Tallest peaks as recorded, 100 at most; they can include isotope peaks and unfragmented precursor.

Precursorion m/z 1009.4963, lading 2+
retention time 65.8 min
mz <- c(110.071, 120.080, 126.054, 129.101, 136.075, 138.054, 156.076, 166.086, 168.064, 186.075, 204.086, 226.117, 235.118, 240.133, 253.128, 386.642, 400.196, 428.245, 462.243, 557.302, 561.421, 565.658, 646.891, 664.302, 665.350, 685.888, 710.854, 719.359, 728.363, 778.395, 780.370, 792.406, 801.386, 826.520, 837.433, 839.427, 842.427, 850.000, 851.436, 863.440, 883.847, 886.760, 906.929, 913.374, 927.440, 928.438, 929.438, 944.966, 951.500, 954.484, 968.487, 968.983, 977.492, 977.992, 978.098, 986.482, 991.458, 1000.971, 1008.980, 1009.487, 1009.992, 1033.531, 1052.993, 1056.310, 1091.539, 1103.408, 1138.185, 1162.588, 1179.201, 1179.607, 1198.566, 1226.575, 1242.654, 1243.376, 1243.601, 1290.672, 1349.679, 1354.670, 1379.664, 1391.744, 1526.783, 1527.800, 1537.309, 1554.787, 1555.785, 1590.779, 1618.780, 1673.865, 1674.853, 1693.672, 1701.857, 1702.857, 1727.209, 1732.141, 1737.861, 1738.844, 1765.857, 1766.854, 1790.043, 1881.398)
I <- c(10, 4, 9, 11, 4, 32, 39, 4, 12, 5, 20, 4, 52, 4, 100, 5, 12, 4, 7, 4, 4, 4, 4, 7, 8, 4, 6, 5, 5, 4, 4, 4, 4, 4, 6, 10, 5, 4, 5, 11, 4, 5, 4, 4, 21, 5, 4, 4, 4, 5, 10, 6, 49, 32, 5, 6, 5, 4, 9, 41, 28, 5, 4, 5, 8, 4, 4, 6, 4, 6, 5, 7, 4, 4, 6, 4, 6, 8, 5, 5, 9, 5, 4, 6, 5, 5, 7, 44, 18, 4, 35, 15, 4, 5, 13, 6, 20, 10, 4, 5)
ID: ERM[+15.9949]FLSFPTTKTYFPH
Confidence: 0.99
Next best: none
Mods: oxidation on M3; Elemental formula: C95H136N22O25S; Calculated monoisotopic mass: 2016.9768 Da; Intensity explained: 59%; Cleavages seen: 9 of 15; Observed mass: 2016.978 Da; Order taken from the database: R2-S6, P8-T10
Peaks accounted for: 156.076 (y1), 253.128 (y2), 400.196 (y3), 664.302 (y5), 792.406 (y6), 1091.539 (y9), 944.966 (y15²⁺), 780.370 (b6), 927.440 (b7), 1226.575 (b10), 1354.670 (b11), 728.363 (b12²⁺), 1618.780 (b13), 1765.857 (b14), 235.118 (y2-H2O), 710.854 (y12-H2O²⁺), 863.440 (b7-CH4SO), 1162.588 (b10-CH4SO), 1290.672 (b11-CH4SO), 719.359 (b12-H2O²⁺), 1554.787 (b13-CH4SO), 801.386 (b13-NH3²⁺), 1701.857 (b14-CH4SO), 1590.779 (a13), 1737.861 (a14), 977.492 (parent-CH4SO²⁺), 1000.971 (parent-NH3²⁺), 1009.487 (parent²⁺), 428.245 (int. PTTK), 110.071 (H immonium), 120.080 (F immonium), 136.075 (Y immonium), 928.438 (b7 isotope), 929.438 (b7 2nd isotope), 977.992 (parent-CH4SO²⁺ isotope), 1009.992 (parent²⁺ isotope), 1555.785 (b13-CH4SO isotope), 1702.857 (b14-CH4SO isotope), 1766.854 (b14 isotope)

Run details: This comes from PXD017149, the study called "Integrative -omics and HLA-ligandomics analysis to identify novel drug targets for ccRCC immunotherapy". The sample is from Homo sapiens. Conditions of this sample: material: tumor tissue; clinical group: clear cell renal cell carcinoma; extract: HLA class II peptides (Tü39 and L243 immunoprecipitation). The experiment did not involve protease digestion of the sample. Fragmentation by HCD; spectra measured on LTQ Orbitrap.